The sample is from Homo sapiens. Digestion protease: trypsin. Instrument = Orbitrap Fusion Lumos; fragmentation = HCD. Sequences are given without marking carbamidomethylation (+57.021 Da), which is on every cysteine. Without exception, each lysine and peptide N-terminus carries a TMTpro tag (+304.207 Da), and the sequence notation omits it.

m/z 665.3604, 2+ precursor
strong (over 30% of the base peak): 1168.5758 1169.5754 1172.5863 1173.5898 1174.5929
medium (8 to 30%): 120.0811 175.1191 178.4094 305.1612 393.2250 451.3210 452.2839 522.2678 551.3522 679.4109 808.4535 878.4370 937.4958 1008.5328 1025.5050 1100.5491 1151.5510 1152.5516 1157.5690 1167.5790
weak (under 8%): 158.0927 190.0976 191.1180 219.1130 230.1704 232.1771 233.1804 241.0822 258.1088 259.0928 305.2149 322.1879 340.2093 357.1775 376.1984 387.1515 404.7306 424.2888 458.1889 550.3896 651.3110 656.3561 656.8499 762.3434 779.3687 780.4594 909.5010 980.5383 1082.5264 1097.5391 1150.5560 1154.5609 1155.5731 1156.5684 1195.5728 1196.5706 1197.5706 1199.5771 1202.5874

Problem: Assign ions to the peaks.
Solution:
175.1191,y1
322.1879,y2
393.2250,y3
522.2678,y4
651.3110,y5
779.3687,y6
878.4370,y7
452.2839,b1
551.3522,b2
679.4109,b3
808.4535,b4
937.4958,b5
1008.5328,b6
158.0927,y1-17
305.1612,y2-17
376.1984,y3-17
762.3434,y6-17
424.2888,a1
780.4594,a4
909.5010,a5
980.5383,a6
656.3561,p-18^2
656.8499,p-17^2
357.1775,VQE internal
387.1515,QEE internal
458.1889,QEEA internal
120.0811,imm F
305.2149,whole tag

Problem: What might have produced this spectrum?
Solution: FVQEEAFR (99%)

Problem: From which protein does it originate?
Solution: Centrosomal protein of 97 kDa (CEP97, Q8IW35), residues 619 to 626.